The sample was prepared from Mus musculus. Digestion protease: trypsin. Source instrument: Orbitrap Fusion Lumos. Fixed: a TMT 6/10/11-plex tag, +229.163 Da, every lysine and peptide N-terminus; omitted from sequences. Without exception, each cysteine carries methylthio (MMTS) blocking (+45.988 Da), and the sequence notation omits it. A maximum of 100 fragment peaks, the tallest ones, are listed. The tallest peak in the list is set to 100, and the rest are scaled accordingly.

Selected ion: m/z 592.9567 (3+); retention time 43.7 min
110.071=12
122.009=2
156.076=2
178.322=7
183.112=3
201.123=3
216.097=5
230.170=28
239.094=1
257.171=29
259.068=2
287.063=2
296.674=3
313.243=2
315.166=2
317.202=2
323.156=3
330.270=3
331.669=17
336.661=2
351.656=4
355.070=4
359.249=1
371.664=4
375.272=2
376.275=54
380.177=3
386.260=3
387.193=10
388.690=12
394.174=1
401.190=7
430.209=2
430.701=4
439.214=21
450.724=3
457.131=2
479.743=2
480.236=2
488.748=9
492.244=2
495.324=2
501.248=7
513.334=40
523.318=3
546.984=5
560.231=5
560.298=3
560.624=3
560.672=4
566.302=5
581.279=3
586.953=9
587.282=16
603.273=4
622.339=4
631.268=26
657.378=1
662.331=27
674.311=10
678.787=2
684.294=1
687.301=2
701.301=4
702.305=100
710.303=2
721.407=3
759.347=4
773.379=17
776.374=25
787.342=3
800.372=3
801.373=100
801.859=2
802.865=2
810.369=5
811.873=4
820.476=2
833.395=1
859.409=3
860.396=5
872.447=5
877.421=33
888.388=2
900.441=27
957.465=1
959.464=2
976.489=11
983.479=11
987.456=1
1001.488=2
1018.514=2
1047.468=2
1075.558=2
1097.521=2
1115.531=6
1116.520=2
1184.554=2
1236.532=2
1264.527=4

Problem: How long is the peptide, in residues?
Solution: The peptide is 11 residues long.

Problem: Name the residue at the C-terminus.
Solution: Lysine (K)

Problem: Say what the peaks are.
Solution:
m/z 376.275: y1+ +K
m/z 513.334: y2+ +H
m/z 257.171: y2++
m/z 662.331: y3+ +C
m/z 331.669: y3++
m/z 776.374: y4+ +N
m/z 388.690: y4++
m/z 877.421: y5+ +T
m/z 439.214: y5++
m/z 976.489: y6+ +V
m/z 488.748: y6++
m/z 1075.558: y7+ +V
m/z 317.202: b1+ +S
m/z 560.231: b2+ +Y(+79.97)
m/z 631.268: b3+ +A
m/z 702.305: b4+ +A
m/z 801.373: b5+ +V
m/z 900.441: b6+ +V
m/z 1001.488: b7+ +T
m/z 1115.531: b8+ +N
m/z 1264.527: b9+ +C
m/z 701.301: b10++ +H
m/z 359.249: y1-NH3+
m/z 495.324: y2-H2O+
m/z 323.156: y3-NH3++
m/z 759.347: y4-NH3+
m/z 380.177: y4-NH3++
m/z 859.409: y5-H2O+
m/z 860.396: y5-NH3+
m/z 430.209: y5-H2O++
m/z 430.701: y5-NH3++
m/z 959.464: y6-NH3+
m/z 479.743: y6-H2O++
m/z 480.236: y6-NH3++
m/z 684.294: b4-H2O+
m/z 983.479: b7-H2O+
m/z 1097.521: b8-H2O+
m/z 603.273: a3+
m/z 674.311: a4+
m/z 773.379: a5+
m/z 872.447: a6+
m/z 1236.532: a9+
m/z 560.298: precursor-H3PO4+++
m/z 586.953: precursor-H2O+++
m/z 587.282: precursor-NH3+++
m/z 183.112: int(VT-H2O)
m/z 201.123: int(VT)
m/z 216.097: int(TN)
m/z 259.068: int(CH-CO)
m/z 287.063: int(CH)
m/z 315.166: int(VTN)
m/z 110.071: immonium H
m/z 230.170: whole tag

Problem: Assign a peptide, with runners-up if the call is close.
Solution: SY(+79.97)AAVVTNCHK [0.99]